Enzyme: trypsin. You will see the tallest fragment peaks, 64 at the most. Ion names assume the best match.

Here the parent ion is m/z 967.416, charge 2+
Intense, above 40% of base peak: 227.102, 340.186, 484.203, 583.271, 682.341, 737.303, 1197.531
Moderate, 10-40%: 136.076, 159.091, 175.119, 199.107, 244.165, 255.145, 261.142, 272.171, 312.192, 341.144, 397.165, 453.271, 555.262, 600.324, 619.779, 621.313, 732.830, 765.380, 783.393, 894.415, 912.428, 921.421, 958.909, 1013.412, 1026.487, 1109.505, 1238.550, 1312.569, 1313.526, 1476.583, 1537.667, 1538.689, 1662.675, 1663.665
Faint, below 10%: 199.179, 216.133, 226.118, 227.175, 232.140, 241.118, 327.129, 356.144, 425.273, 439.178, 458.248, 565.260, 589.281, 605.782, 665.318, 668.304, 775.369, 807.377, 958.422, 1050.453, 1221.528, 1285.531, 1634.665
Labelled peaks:
- 175.119: y1 +R
- 272.171: y2 +P
- 458.248: y3 +W
- 621.313: y4 +Y
- 807.377: y6 +GE
- 921.421: y7 +N
- 1050.453: y8 +E
- 1197.531: y9 +F
- 1312.569: y10 +D
- 1537.667: y12 +PQ
- 397.165: b3 +C[Pyro-carbamidomethyl]PR
- 737.303: b6 +PQD
- 1013.412: b8 +FE
- 1313.526: b11 +NGE
- 1476.583: b12 +Y
- 1662.675: b13 +W
- 255.145: y2-NH3
- 1285.531: a11
- 1634.665: a13
- 958.909: precursor-NH3^2+
- 341.144: internal PQD
- 136.076: Imm-Y
- 159.091: Imm-W
- 1663.665: b13 13C
Peptide: C[Pyro-carbamidomethyl]PRPQDFENGEYWPR (moderate)
Measured neutral mass: 1932.817 Da